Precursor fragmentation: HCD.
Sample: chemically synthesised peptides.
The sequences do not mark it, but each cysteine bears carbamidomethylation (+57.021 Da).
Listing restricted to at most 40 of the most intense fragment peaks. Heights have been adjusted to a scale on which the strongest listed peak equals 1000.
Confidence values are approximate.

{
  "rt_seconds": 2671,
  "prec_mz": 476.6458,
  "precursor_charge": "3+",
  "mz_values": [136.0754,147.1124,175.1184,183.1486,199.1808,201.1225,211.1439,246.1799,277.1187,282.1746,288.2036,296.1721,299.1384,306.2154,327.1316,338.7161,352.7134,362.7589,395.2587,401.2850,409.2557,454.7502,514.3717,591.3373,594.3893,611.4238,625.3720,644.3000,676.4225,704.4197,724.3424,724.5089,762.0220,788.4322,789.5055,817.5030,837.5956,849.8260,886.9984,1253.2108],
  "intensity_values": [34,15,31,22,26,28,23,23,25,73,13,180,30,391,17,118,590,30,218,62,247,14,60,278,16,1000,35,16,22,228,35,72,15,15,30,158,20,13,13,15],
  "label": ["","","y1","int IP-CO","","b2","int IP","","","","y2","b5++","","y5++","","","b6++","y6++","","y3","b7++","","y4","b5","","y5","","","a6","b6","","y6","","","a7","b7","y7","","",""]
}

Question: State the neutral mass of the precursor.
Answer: 1426.916 Da, i.e. (m/z − 1.00728) × 3.

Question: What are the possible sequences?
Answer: SLRPHLIPLLLR [99%]

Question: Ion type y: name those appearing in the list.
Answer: y1, y2, y3, y4, y5, y6 and y7.

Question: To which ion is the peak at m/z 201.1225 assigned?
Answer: You are looking at b2 at m/z 201.1225, which corresponds to the first 2 residues (SL), charge 1+.

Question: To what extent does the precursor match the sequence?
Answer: The calculated m/z equals 476.6452; accordingly, the error equals +1.4 ppm.

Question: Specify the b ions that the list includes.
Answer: b2, b5, b6 and b7.